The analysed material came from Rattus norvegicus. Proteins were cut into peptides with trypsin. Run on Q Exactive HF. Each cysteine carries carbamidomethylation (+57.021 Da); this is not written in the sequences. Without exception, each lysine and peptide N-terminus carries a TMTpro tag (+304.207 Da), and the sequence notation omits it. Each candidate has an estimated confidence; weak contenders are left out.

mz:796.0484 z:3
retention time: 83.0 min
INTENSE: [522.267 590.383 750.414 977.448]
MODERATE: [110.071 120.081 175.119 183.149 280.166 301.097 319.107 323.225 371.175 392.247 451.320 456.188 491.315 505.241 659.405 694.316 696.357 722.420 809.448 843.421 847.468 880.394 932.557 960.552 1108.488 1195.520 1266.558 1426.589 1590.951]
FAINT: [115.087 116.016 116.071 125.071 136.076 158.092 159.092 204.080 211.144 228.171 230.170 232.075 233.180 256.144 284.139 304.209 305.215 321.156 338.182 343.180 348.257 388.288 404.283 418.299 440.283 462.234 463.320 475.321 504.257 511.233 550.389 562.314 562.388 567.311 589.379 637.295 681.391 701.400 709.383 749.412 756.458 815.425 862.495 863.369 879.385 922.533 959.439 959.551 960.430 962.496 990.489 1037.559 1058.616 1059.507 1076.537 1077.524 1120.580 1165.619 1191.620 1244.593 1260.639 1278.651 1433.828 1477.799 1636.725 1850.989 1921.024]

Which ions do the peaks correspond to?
{"immonium Y": 136.076, "y1-NH3": 158.092, "immonium W": 159.092, "y1": 175.119, "int PI-CO": 183.149, "int CA-CO": 204.080, "int PI": 211.144, "int CA": 232.075, "int PW-CO": 256.144, "int PW": 284.139, "int CAS-H2O": 301.097, "intact tag": 305.215, "int CAS": 319.107, "y2-NH3": 321.156, "y2": 338.182, "int CPI": 371.175, "b1": 392.247, "int PWGD": 456.188, "a2": 463.320, "b2": 491.315, "y4-H2O": 504.257, "y4-NH3": 505.241, "y4": 522.267, "a3": 562.388, "b3": 590.383, "y5": 637.295, "y6": 694.316, "a4": 722.420, "b4": 750.414, "b5": 847.468, "y7-NH3": 863.369, "y7": 880.394, "a6": 932.557, "y8-H2O": 959.439, "y8-NH3": 960.430, "b6": 960.552, "y8": 977.448, "y9": 1108.488, "b7": 1120.580, "b8": 1191.620, "y10": 1195.520, "b9-H2O": 1260.639, "y11": 1266.558, "b9": 1278.651, "y12": 1426.589, "y14": 1636.725}

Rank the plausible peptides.
SVVCPICASMPWGDPSYR (prob. 99%)

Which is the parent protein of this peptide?
E3 ubiquitin-protein ligase RNF114 (Rnf114, Q6J2U6), residues 171 to 188 (not unique: other genes encoding it, 1).

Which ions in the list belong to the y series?
y1, y2, y4, y5, y6, y7, y8, y9, y10, y11, y12 and y14.

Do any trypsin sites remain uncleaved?
Missed sites: 0.